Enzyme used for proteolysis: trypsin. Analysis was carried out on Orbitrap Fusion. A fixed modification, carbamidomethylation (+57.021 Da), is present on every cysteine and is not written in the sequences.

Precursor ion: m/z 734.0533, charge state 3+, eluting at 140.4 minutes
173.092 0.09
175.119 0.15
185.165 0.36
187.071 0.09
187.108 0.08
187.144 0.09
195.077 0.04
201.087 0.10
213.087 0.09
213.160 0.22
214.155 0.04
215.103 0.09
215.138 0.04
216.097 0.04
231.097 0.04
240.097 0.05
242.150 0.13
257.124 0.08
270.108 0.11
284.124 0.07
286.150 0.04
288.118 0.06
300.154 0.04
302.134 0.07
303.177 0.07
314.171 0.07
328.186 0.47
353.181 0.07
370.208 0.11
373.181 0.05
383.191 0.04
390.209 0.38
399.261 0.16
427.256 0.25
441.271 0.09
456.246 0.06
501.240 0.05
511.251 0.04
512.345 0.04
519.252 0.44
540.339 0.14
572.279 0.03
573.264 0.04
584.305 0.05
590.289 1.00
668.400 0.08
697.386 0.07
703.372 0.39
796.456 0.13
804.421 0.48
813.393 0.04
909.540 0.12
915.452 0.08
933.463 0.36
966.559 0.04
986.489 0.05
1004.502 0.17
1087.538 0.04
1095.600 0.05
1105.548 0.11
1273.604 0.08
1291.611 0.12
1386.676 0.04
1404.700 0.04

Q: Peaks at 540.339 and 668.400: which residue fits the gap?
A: That is a gap of 128.061, so it matches glutamine (Q) (residue mass 128.059).

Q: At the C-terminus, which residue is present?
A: Arginine, symbol R.

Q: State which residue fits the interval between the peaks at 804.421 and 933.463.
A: A residue mass of 129.043, that of glutamate (E), matches the observed gap of 129.042.

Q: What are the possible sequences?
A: LVDVLQQLGETAETLAESQR
Assignment confidence: 99%

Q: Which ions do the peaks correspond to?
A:
  173.092 internal-TA
  175.119 y1
  185.165 a2
  187.071 internal-GE
  187.108 internal-VD-CO
  187.144 internal-TL-CO
  201.087 internal-AE
  213.087 internal-ET-H2O
  213.160 b2
  214.155 internal-LQ-CO
  215.103 internal-VD
  215.138 internal-TL
  216.097 internal-SQ
  231.097 internal-ET
  242.150 internal-LQ
  257.124 internal-QQ
  270.108 internal-GET-H2O
  284.124 internal-ETA-H2O
  286.150 y2-NH3
  288.118 internal-GET
  300.154 internal-LGE
  302.134 internal-ETA
  303.177 y2
  314.171 internal-VDV
  328.186 b3
  370.208 internal-LQQ
  373.181 y3-NH3
  390.209 y3
  399.261 a4
  427.256 b4
  456.246 internal-DVLQ
  501.240 y4-H2O
  512.345 a5
  519.252 y4
  540.339 b5
  572.279 y5-H2O
  573.264 y5-NH3
  590.289 y5
  668.400 b6
  703.372 y6
  796.456 b7
  804.421 y7
  909.540 b8
  915.452 y8-H2O
  933.463 y8
  966.559 b9
  986.489 y9-H2O
  1004.502 y9
  1087.538 y10-H2O
  1095.600 b10
  1105.548 y10
  1273.604 y12-H2O
  1291.611 y12
  1386.676 y13-H2O
  1404.700 y13

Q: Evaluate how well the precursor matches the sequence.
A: Calculation gives m/z 734.0534, hence an error of -0.1 ppm.

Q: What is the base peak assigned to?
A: Assignment for m/z 590.289: y5, i.e. the last 5 residues (AESQR), charge 1+.

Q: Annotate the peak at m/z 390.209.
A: m/z 390.209 corresponds to y3, i.e. the last 3 residues (SQR), charge 1+.